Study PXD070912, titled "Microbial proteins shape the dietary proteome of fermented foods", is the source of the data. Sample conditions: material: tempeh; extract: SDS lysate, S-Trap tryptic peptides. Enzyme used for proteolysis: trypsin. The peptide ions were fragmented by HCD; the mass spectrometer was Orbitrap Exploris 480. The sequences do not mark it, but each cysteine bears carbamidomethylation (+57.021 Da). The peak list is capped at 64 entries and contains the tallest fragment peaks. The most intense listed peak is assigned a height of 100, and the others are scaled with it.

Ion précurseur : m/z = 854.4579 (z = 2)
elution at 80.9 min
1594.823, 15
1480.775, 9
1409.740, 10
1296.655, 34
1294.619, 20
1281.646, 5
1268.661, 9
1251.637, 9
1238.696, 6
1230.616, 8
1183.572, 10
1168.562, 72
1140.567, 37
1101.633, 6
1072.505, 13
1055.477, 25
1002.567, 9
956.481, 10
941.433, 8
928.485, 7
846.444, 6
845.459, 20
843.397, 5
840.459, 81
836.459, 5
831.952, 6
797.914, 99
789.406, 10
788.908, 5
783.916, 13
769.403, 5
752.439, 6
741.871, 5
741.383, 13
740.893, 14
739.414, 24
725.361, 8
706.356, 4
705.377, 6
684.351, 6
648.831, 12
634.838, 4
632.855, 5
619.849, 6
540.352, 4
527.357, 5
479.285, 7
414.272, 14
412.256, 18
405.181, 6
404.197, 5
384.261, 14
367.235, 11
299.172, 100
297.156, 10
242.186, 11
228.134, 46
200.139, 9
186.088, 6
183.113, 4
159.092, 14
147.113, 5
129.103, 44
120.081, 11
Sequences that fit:
1) ETPAAHVFNVDLPGLK [90%]
Intensity explained: 16%
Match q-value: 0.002
Neutral mass: 1706.901 Da
Assignments:
  120.081 immonium F
  129.103 y1-H2O
  147.113 y1
  242.186 y2-H2O
  414.272 y4
  527.357 y5
  619.849 y11^2+
  706.356 b7
  739.414 y14^2+
  845.459 precursor-H2O^2+
  1002.567 y9
  1101.633 y10
  1238.696 y11